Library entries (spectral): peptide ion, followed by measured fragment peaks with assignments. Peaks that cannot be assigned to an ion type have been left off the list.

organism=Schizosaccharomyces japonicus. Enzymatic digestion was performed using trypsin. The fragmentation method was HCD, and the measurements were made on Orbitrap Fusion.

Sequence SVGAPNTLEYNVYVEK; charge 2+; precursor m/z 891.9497
159.113: I = 7 a2
187.107: I = 5 b2
212.103: I = 7 internal-PN
244.129: I = 27 b3
276.155: I = 6 y2
287.171: I = 10 a4
313.151: I = 5 internal-PNT
315.167: I = 12 b4
375.225: I = 6 y3
538.285: I = 13 y4
555.277: I = 6 internal-PNTLE
637.363: I = 4 y5
718.341: I = 4 internal-PNTLEY
725.865: I = 22 y12-H2O 2+
734.871: I = 100 y12 2+
751.398: I = 11 y6
770.387: I = 8 y13 2+
914.457: I = 25 y7
1043.503: I = 31 y8
1156.584: I = 15 y9
1257.637: I = 14 y10
1371.679: I = 6 y11
1468.728: I = 15 y12
How sure: 0.99

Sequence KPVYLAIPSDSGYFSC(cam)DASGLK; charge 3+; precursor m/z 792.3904
120.080: I = 7 Imm-F
136.075: I = 13 Imm-Y
147.112: I = 3 y1
185.092: I = 2 internal-PS
282.108: I = 3 internal-PSD-H2O
300.119: I = 11 internal-PSD
317.218: I = 5 y3
348.192: I = 2 internal-YLA
387.150: I = 5 internal-PSDS
404.249: I = 7 y4
444.171: I = 3 internal-PSDSG
475.288: I = 7 y5
492.728: I = 10 y9 2+
544.313: I = 8 internal-PVYLA
590.314: I = 8 y6
601.375: I = 5 b5
605.825: I = 3 b12-H2O 2+
606.329: I = 3 b12-H2O 2+ iso1
607.236: I = 7 internal-PSDSGY
614.830: I = 3 b12 2+
657.396: I = 6 internal-PVYLAI
672.408: I = 21 b6
750.345: I = 30 y7
757.495: I = 4 a7
785.492: I = 100 b7
787.336: I = 9 y15-NH3 2+
795.840: I = 29 y15 2+
796.342: I = 40 y15 2+ iso1
837.377: I = 86 y8
966.443: I = 4 y9-H2O
984.444: I = 78 y9
1084.594: I = 5 b10
1147.504: I = 12 y10
1171.635: I = 3 b11
1172.634: I = 4 b11 iso1
1204.531: I = 11 y11
1210.644: I = 4 b12-H2O
1211.630: I = 3 b12-NH3
1228.653: I = 20 b12
1291.557: I = 4 y12
1391.704: I = 3 b13
How sure: 0.99

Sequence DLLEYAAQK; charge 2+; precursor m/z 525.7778
147.112: I = 6 y1
201.123: I = 85 a2
215.139: I = 13 internal-LE-CO
229.118: I = 51 b2
243.133: I = 11 internal-LE
258.145: I = 8 y2-NH3
342.201: I = 8 b3
346.207: I = 17 y3
417.247: I = 19 y4
580.309: I = 76 y5
691.341: I = 13 y6-H2O
709.350: I = 100 y6
822.436: I = 99 y7
How sure: 0.99

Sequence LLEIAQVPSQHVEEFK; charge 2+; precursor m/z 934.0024
199.180: I = 5 a2
227.176: I = 9 b2
356.219: I = 19 b3
427.257: I = 7 internal-LEIA
469.306: I = 4 b4
540.344: I = 6 b5
552.269: I = 4 y4
651.346: I = 4 y5
668.403: I = 13 b6
699.856: I = 7 y12 2+
756.397: I = 6 y13 2+
767.471: I = 13 b7
788.396: I = 6 y6
820.909: I = 5 y14 2+
1100.537: I = 100 y9
1199.603: I = 18 y10
1310.651: I = 9 y11-NH3
1327.660: I = 7 y11
1398.710: I = 5 y12
How sure: 0.99